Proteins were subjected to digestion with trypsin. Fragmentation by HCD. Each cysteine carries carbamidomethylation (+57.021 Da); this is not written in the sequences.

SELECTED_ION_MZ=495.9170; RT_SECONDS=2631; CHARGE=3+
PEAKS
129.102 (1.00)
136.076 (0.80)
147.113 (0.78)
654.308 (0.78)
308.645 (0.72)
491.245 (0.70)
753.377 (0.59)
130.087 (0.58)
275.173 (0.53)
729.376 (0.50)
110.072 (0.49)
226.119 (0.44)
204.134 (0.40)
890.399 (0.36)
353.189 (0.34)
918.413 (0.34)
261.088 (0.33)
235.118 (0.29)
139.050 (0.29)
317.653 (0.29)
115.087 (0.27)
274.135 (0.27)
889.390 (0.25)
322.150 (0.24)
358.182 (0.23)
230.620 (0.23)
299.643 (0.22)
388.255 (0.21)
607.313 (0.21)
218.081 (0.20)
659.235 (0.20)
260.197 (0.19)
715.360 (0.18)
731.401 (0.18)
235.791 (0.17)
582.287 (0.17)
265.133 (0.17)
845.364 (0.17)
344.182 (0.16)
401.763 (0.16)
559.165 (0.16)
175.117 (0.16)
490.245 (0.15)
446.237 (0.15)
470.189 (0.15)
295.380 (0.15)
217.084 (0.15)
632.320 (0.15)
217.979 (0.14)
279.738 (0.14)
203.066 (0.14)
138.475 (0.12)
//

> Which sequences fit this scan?
- PQPHSSVVYSEAGK | 99%

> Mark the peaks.
110.07 immonium H; 129.10 y1-H2O; 130.09 y1-NH3; 136.08 immonium Y; 147.11 y1; 204.13 y2; 217.08 int(SE); 226.12 b2; 230.62 b4²⁺; 235.12 int(PH); 265.13 b5-H2O²⁺; 274.14 b5²⁺; 275.17 y3; 308.65 b6-H2O²⁺; 317.65 b6²⁺; 322.15 int(PHS); 358.18 b7-H2O²⁺; 490.25 precursor-NH3³⁺; 491.25 y5; 582.29 y11²⁺; 654.31 y6; 715.36 b7-H2O; 753.38 y7